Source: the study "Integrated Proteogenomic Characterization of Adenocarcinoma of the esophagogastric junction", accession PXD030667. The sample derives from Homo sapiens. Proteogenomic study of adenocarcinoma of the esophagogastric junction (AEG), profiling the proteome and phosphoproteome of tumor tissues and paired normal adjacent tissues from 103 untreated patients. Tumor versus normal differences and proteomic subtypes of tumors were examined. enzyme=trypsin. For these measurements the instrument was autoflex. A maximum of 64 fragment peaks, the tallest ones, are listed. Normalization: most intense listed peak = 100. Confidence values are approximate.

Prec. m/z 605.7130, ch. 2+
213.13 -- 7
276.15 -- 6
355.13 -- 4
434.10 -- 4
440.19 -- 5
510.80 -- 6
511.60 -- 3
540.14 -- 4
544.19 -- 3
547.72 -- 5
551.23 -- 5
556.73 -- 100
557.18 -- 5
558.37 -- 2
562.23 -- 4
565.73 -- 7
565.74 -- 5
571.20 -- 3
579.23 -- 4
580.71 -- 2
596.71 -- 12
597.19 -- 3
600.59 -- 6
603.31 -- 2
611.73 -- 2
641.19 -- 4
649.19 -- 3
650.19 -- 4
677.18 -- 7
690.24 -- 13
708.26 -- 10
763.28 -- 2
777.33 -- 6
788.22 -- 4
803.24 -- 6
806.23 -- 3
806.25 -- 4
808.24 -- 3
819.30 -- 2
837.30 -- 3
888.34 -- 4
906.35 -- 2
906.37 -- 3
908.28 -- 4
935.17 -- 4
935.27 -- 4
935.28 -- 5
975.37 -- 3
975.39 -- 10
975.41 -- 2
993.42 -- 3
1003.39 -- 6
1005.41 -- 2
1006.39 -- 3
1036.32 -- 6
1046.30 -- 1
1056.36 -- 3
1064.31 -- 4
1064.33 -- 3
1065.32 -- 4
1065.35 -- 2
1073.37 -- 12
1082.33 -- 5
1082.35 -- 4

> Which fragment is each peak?
276.15	y2
434.10	b3
556.73	parent-H3PO4++
596.71	parent-H2O++
597.19	parent-NH3++
677.18	b5
708.26	b6-H3PO4
777.33	y6
788.22	b6-H2O
806.23	b6
837.30	b7-H3PO4
888.34	y7-H2O
906.37	y7
935.28	b7
975.39	y8-H3PO4
1036.32	a8
1046.30	b8-H2O
1064.33	b8
1073.37	y8

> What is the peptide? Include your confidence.
HS(ph)ENEEEEK [99%]

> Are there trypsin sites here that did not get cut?
No, none.